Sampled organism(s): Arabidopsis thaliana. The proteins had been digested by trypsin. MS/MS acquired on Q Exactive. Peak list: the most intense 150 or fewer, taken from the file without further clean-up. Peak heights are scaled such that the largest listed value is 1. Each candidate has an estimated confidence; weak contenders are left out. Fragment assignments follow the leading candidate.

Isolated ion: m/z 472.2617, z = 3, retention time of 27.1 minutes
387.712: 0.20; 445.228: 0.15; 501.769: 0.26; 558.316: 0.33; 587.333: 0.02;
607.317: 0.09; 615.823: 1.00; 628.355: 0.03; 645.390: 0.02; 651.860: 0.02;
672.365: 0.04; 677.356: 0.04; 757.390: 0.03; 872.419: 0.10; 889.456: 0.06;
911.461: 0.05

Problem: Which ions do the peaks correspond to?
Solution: 615.823 y11 2+, 558.316 y10 2+, 501.769 y9 2+, 387.712 y7 2+, 445.228 y8 2+, 872.419 y8-NH3, 607.317 y11-NH3 2+, 889.456 y8, 672.365 y12 2+, 757.390 y7-NH3, 628.355 y6-NH3, 645.390 y6

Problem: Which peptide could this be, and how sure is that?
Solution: AIDLIDEAGSRVR (0.99)

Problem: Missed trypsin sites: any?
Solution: 1 altogether: after R11.

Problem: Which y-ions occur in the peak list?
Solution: y6, y7, y8, y9, y10, y11 and y12.

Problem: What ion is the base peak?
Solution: At m/z 615.823 the ion is y11 2+, which denotes the last 11 residues (DLIDEAGSRVR), charge 2+.